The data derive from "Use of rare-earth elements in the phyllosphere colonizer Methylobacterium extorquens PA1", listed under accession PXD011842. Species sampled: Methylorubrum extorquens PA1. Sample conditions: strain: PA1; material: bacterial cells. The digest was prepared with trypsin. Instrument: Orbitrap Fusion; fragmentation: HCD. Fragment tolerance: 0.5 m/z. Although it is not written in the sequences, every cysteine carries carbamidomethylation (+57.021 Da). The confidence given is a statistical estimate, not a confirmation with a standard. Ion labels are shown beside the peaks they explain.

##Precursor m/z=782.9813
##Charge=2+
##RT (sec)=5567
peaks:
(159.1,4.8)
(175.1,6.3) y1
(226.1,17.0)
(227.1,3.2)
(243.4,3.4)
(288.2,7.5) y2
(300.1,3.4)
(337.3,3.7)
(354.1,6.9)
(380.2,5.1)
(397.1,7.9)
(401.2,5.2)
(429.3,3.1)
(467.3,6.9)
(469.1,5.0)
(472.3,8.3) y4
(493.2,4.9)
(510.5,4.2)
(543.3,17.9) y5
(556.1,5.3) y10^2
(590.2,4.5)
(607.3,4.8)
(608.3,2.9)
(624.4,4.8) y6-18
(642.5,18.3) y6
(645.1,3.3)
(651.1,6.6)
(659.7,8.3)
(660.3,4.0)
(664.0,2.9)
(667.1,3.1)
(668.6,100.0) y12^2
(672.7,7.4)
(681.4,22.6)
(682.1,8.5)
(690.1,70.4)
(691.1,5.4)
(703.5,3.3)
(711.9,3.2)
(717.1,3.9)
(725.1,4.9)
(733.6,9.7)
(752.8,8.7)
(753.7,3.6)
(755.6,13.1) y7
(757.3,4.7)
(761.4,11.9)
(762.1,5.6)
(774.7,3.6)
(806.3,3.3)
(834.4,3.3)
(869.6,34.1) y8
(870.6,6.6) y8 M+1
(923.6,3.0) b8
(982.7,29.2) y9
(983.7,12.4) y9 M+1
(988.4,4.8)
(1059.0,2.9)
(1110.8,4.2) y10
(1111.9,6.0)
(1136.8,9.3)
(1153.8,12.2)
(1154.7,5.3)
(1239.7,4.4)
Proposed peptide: [+43.0058]-VSPQKLNLVAALIR [0.75]; VSPQK[+43.0058]LNLVAALIR [0.15]
From protein: Large ribosomal subunit protein uL22 (rplV, A9W4Q6)
Species: Methylorubrum extorquens
Observed mass: 1563.948 Da